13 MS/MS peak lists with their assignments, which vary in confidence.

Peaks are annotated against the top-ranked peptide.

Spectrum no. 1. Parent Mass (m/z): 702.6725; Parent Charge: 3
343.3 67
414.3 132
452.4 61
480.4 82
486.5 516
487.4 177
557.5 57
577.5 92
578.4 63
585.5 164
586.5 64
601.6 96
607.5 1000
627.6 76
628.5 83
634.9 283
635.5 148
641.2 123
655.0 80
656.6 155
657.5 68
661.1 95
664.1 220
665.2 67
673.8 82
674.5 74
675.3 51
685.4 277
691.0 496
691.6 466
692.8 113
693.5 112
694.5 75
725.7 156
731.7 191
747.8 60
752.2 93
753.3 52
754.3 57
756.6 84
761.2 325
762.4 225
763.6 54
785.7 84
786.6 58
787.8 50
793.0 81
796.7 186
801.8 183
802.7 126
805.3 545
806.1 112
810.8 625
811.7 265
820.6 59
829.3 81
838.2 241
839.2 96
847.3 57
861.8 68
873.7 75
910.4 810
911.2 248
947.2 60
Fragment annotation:
y3 +PAR: 343.3
y4 +A: 414.3
y5 +Y: 577.5
y6 +N: 691.6
y12++: 673.8
y13++ +D: 731.7
y14++ +F: 805.3
y16++ +PI: 910.4
y6 M+1: 692.8
Candidate: EGTPIFDANRNEANYAPAR
Posterior probability: 0.75
Close rivals: another sequence or form, 0.25

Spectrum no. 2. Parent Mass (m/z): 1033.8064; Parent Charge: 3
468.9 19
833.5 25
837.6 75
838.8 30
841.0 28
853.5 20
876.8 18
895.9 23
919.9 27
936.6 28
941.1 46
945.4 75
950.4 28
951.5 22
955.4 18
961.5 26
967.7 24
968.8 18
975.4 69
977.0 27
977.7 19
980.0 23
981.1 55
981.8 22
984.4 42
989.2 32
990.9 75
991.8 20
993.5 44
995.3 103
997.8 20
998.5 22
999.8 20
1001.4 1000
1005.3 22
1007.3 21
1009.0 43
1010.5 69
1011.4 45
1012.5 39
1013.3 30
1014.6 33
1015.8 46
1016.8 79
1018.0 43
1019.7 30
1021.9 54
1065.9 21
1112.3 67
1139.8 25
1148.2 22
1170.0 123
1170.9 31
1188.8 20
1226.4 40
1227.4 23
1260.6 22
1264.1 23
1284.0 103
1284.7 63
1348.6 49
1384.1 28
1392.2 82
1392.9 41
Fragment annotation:
y8: 936.6
y20++: 1170.0
y22++ +DI: 1284.0
y23++ +E: 1348.6
y24++ +S: 1392.2
b10: 1005.3
Candidate: ASSASEDIDENVEDEQTN[+0.9840]VEVPHLVSER
Posterior probability: 0.30
Close rivals: ASSASEDIDENVEDEQ[+0.9840]TNVEVPHLVSER, 0.30; ASSASEDIDEN[+0.9840]VEDEQTNVEVPHLVSER, 0.20; another sequence or form, 0.20

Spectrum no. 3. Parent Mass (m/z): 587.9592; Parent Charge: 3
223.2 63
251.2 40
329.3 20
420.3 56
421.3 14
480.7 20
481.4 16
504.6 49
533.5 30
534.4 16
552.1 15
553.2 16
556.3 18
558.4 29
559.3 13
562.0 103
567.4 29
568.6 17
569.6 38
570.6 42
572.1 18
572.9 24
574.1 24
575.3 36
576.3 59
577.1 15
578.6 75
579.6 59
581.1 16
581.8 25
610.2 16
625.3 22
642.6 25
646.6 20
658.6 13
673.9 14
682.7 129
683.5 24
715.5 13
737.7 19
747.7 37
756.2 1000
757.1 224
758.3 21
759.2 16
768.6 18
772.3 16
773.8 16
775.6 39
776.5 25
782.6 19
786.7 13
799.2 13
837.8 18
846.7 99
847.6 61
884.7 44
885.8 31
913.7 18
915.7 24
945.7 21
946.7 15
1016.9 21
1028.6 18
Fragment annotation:
y11++: 625.3
y12++ +N: 682.7
y13++ +F: 756.2
b2 +SY: 251.2
a2: 223.2
parent-H2O+++: 581.8
Candidate: SYFNNEENGLLHVPK via the M+1 peak
Posterior probability: 0.98
Monoisotopic mass: 1759.8529 Da
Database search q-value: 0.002
Protein match: ER membrane protein complex subunit 3 (SELMODRAFT_179181, D8SEY5)
Protein's organism: Selaginella moellendorffii
Stretches of unproven order: S1-Y2, N5-K15

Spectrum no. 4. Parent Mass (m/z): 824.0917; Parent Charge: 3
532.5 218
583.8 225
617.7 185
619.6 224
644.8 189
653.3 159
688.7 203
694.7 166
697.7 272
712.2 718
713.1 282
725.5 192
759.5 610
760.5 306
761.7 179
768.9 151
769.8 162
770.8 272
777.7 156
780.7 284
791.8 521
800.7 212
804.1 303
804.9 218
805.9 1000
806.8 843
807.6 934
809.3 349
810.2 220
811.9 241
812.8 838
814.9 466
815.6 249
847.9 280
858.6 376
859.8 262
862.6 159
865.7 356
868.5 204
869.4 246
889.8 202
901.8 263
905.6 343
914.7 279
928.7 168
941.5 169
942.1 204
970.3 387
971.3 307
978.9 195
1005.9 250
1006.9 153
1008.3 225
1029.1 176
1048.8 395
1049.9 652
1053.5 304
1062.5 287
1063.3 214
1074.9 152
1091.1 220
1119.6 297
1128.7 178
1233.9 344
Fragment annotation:
y6: 532.5
y8 +NL: 759.5
y9 +V: 858.6
y10 +W[+3.9949]: 1048.8
y12 +NA: 1233.9
y12++: 617.7
y13++ +A: 653.3
b9: 1053.5
b11++ +LA: 619.6
b13++ +NA: 712.2
b17++: 970.3
b18++ +A: 1005.9
b19++ +L: 1062.5
y8 M+1: 760.5
y9 M+1: 859.8
Candidate: IDEDHTLTQLANAW[+3.9949]VNLALGGSK
Posterior probability: 0.40
Close rivals: another sequence or form, 0.60

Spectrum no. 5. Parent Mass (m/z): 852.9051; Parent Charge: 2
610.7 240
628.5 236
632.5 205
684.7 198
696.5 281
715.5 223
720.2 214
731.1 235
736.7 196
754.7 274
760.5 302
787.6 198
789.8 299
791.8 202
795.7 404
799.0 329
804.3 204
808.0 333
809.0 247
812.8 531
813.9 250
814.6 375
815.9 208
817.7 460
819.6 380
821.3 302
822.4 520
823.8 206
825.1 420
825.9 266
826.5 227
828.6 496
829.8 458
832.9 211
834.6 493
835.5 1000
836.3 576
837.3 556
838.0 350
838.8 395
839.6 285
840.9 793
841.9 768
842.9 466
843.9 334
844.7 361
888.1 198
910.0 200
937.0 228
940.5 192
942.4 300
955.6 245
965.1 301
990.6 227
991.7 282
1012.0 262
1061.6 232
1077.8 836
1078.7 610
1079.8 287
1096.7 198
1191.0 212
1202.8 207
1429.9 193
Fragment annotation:
y5: 632.5
y6 +Q: 760.5
y8 +DD: 990.6
y9 +S: 1077.8
b7: 628.5
b8 +S: 715.5
y9 M+1: 1078.7
Candidate: GGLATDISDDQQDITR
Posterior probability: 0.65
Close rivals: another sequence or form, 0.35

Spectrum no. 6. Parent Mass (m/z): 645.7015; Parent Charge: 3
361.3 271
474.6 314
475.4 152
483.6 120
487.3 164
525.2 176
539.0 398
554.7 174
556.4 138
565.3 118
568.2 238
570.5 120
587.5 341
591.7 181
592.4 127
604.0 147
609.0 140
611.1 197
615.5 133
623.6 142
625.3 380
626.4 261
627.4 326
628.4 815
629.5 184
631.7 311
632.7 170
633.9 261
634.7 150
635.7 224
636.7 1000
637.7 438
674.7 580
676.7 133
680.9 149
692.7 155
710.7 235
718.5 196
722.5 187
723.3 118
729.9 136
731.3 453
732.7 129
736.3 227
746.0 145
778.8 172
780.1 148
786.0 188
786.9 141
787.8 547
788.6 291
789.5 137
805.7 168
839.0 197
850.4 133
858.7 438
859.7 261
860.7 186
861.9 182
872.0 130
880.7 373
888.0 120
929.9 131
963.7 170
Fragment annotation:
y2 +WR: 361.3
y3 +L: 474.6
y4 +L: 587.5
y7 +GDV: 858.7
y12++: 628.4
b9: 850.4
b10 +L: 963.7
b11++ +L: 539.0
b13++ +GD: 625.3
b14++ +V: 674.7
b15++ +L: 731.3
b16++ +L: 787.8
b17++ +W: 880.7
b7-H2O: 718.5
y7 M+1: 859.7
Candidate: SVHELLGGGLLGDVLLWR via the M+1 peak
Posterior probability: 0.99
Monoisotopic mass: 1933.0785 Da
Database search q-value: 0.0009
Stretches of unproven order: S1-L6, G12-D13

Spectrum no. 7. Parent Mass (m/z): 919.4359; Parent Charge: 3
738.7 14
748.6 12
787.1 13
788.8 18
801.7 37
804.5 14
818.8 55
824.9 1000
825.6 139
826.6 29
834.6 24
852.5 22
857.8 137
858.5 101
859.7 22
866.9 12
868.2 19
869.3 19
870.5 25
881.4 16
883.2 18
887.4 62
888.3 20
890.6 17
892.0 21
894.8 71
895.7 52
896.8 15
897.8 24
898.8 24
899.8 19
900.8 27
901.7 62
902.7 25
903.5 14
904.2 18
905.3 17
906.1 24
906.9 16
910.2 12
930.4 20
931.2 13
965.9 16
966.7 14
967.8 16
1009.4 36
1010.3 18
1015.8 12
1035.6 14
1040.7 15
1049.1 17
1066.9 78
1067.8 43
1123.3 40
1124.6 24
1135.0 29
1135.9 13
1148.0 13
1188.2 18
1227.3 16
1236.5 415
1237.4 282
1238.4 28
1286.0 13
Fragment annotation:
y19++: 1009.4
y20++ +D: 1066.9
y23++ +PEI: 1236.5
y23+++: 824.9
y24+++ +V: 857.8
Candidate: LAVPEIDSAAPDSMHATDATLEDTQ[+0.9840]R via the M+1 peak
Posterior probability: 0.30
Close rivals: another sequence or form, 0.70

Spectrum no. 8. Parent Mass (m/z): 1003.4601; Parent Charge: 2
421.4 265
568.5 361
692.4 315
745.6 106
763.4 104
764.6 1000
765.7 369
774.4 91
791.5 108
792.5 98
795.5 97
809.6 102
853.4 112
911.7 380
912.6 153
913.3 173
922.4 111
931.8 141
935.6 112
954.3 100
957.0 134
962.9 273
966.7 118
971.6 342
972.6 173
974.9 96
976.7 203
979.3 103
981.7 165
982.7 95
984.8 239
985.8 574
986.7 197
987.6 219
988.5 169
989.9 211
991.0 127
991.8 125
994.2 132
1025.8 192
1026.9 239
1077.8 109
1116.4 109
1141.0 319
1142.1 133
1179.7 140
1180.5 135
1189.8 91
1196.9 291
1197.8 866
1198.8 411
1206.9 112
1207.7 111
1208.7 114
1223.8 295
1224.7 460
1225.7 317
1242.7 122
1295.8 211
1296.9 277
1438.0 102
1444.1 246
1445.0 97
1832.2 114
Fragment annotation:
y3 +FVR: 421.4
y4 +F: 568.5
y6 +PV: 764.6
y7 +F: 911.7
y8 +N: 1025.8
y10 +GN[+0.9840]: 1197.8
y11 +V: 1296.9
b7: 809.6
b9 +GN[+0.9840]: 981.7
b11 +NF: 1242.7
b6-H2O: 692.4
b7-H2O: 791.5
b11-H2O: 1224.7
y6 M+1: 765.7
y7 M+1: 912.6
b9 M+1: 982.7
y10 M+1: 1198.8
b11-H2O M+1: 1225.7
Candidate: EGNFDM[+15.9949]VGN[+0.9840]NFPVFFVR
Posterior probability: 0.75
Close rivals: EGNFDM[+15.9949]VGNN[+0.9840]FPVFFVR, 0.20

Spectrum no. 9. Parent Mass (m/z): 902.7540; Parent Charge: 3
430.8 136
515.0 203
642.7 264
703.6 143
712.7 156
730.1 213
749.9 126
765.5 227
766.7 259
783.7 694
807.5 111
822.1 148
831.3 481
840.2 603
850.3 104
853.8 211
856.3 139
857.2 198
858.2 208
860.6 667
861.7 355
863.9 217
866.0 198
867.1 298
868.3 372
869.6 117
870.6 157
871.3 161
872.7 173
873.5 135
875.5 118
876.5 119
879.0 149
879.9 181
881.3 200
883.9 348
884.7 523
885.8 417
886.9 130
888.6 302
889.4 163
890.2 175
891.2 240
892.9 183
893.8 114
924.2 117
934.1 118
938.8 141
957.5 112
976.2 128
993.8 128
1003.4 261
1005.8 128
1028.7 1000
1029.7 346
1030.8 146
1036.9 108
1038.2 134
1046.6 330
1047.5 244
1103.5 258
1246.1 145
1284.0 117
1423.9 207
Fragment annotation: none
Candidate: unassigned

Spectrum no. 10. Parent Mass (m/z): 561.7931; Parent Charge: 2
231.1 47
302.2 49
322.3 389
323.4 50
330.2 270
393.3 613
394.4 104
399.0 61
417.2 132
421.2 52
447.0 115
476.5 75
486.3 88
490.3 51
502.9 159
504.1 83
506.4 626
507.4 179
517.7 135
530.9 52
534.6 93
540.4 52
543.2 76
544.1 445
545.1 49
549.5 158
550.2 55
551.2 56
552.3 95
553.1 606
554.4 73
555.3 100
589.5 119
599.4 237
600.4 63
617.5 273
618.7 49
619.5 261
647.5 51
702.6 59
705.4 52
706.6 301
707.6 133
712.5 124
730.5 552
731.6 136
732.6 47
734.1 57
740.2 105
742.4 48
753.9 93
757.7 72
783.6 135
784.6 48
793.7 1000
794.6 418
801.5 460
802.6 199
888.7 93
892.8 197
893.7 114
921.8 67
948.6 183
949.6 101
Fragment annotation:
y2 +FR: 322.3
y3 +A: 393.3
y4 +L: 506.4
y5 +L: 619.5
y6 +S: 706.6
y7 +S: 793.7
y8 +V: 892.8
y8++: 447.0
b2 +DD: 231.1
b3 +V: 330.2
b4 +S: 417.2
b6 +SL: 617.5
b7 +L: 730.5
b8 +A: 801.5
b9 +F: 948.6
b5-H2O: 486.3
b6-H2O: 599.4
b7-H2O: 712.5
b8-H2O: 783.6
a3: 302.2
a7: 702.6
parent-H2O++: 553.1
y3 M+1: 394.4
y4 M+1: 507.4
y6 M+1: 707.6
b7 M+1: 731.6
b8-H2O M+1: 784.6
y7 M+1: 794.6
b8 M+1: 802.6
y8 M+1: 893.7
b9 M+1: 949.6
Candidate: DDVSSLLAFR
Posterior probability: 0.99
Monoisotopic mass: 1121.5717 Da
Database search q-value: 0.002
Protein match: Protein kinase domain-containing protein (SELMODRAFT_119396, D8QPS4)
Protein's organism: Selaginella moellendorffii
Stretches of unproven order: none

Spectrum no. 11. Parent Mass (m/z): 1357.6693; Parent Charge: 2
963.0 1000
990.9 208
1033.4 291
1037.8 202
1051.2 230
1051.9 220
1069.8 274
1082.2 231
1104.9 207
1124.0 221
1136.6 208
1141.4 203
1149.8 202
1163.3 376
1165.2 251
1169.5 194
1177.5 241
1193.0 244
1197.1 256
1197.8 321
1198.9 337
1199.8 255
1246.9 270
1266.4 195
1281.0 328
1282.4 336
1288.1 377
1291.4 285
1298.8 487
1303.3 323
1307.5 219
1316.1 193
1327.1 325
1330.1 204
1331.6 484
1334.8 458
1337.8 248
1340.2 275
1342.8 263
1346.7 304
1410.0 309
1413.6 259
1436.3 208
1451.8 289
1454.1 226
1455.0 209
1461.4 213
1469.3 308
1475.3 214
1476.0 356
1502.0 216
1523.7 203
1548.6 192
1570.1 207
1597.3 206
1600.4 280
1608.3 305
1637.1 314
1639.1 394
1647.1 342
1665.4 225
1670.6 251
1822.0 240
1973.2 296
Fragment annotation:
y10: 1197.8
y12 +IV: 1410.0
y13 +N: 1523.7
y14 +L: 1637.1
Candidate: SNVVEAYSQVLNIVEAEYSQDDIK via the M+1 peak
Posterior probability: 0.40
Close rivals: another sequence or form, 0.60

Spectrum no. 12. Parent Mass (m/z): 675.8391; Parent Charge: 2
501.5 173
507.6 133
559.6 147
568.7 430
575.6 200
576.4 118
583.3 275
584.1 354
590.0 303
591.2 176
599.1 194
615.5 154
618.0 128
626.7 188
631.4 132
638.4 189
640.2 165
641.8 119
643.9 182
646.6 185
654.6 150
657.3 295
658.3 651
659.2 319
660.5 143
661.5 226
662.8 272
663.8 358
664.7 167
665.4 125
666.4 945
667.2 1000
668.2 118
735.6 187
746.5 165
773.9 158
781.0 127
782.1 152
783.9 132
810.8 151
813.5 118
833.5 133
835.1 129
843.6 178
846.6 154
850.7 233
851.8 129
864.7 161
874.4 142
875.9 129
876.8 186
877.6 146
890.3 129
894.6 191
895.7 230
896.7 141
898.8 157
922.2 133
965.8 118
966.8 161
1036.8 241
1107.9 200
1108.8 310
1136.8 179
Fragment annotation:
y6: 735.6
y10++: 568.7
parent-H2O++: 666.4
parent-NH3++: 667.2
Candidate: DVVATEDLNFAR via the M+1 peak
Posterior probability: 0.75
Close rivals: another sequence or form, 0.25

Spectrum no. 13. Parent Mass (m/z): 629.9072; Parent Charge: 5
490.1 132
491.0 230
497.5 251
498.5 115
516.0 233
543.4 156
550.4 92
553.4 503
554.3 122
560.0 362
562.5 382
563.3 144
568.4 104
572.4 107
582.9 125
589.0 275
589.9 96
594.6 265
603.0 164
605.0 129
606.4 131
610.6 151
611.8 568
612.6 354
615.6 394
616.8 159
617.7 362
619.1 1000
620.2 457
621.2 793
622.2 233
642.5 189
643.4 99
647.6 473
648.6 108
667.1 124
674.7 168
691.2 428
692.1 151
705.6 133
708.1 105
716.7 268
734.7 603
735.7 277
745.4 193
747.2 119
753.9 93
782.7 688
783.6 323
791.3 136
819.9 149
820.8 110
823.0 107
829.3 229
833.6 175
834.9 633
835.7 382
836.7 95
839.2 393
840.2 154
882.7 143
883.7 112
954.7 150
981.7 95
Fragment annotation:
y10++: 562.5
y25+++: 834.9
b15++: 782.7
b16++ +L: 839.2
b17++ +S: 882.7
b19++ +SG: 954.7
Candidate: RQEEVPAAHGQESSGLSSGLESSGFESKPR via the M+2 peak
Posterior probability: 0.75
Close rivals: another sequence or form, 0.25

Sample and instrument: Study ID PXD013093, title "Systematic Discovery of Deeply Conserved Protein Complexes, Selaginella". The sample was sourced from Selaginella moellendorffii. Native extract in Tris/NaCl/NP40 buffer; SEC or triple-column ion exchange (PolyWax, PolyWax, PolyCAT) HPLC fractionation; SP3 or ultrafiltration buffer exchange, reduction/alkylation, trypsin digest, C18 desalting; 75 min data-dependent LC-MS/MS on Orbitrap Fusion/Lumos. enzyme=trypsin. Run on Orbitrap Fusion Lumos. MS2 resolution: low (0.5 m/z tolerance).